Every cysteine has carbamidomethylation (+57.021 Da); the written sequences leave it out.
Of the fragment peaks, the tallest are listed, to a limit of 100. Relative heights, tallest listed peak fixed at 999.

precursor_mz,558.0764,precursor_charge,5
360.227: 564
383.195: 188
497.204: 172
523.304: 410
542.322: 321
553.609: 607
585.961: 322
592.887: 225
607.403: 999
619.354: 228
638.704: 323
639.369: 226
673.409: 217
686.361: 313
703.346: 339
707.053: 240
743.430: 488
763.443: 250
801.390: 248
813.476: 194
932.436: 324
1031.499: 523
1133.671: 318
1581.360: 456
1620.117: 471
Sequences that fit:
#1 PPQKIETGHSDTIHDVVMDYYGKR [60%]
#2 other [40%]
Peak identities:
523.304 → y4
585.961 → b16+++
686.361 → y5
801.390 → y6
932.436 → y7
1031.499 → y8

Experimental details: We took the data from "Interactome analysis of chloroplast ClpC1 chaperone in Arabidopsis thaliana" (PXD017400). Taxon: Arabidopsis thaliana. Sample details: material: rosette leaf, StrepTactin affinity eluate. Proteins were subjected to digestion with trypsin. Acquired on Q Exactive.